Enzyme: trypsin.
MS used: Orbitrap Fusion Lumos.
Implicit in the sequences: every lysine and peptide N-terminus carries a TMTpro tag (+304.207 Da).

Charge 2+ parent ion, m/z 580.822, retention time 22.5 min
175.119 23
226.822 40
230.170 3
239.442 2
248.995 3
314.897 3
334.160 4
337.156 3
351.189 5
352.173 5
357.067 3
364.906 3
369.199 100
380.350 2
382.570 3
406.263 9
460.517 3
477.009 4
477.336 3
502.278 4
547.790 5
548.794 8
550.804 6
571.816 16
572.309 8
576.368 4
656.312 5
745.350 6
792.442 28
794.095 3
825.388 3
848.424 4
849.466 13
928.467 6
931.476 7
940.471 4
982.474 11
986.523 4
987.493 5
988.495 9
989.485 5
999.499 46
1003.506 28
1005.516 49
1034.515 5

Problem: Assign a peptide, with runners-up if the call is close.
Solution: TVATDGHR
Confidence in the match: 0.98
Not ruled out: n/a

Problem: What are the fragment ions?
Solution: [(175.12, "y1"), (351.19, "y3-18"), (352.17, "y3-17"), (369.20, "y3"), (406.26, "b1"), (477.34, "a2"), (571.82, "precursor-18^2+"), (572.31, "precursor-17^2+"), (576.37, "b3"), (656.31, "y6"), (792.44, "b5"), (849.47, "b6"), (986.52, "b7")]

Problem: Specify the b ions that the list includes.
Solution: b1, b3, b5, b6 and b7.

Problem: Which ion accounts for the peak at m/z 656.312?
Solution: You are looking at y6 at m/z 656.312, which corresponds to the last 6 residues (ATDGHR), charge 1+.